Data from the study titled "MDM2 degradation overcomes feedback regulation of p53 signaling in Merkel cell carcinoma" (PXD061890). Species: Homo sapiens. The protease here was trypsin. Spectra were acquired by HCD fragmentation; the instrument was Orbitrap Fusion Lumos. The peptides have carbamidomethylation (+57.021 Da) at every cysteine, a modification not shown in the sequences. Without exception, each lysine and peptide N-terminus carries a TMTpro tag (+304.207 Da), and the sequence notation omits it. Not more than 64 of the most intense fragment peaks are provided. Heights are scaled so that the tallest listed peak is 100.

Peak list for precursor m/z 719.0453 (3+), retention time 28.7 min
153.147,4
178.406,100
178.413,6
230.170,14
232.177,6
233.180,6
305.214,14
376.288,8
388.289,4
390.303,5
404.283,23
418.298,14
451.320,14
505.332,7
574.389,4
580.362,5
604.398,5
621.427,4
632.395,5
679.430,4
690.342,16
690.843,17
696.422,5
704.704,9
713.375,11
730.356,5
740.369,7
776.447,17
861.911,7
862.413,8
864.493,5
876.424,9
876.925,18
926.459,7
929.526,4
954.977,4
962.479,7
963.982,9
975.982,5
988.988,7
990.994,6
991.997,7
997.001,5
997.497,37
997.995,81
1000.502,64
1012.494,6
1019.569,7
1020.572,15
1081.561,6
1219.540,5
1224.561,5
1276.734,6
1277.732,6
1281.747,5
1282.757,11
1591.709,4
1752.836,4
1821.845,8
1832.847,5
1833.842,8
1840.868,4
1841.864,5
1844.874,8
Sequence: VTVGDITCTGEGTSK and a sodium ion in place of a proton (+21.982 Da), position not fixed by the fragments, 40%; or other, 60%
Neutral mass: 2154.114 Da
Fragment assignments: 305.21 is tag ion, 376.29 is a1, 404.28 is b1, 451.32 is y1, 505.33 is b2, 604.40 is b3, 690.34 is y10(2+), 690.84 is y10(2+) isotope, 696.42 is y4, 713.38 is precursor-NH3(3+), 776.45 is b5, 876.42 is y14(2+), 876.93 is y14(2+) isotope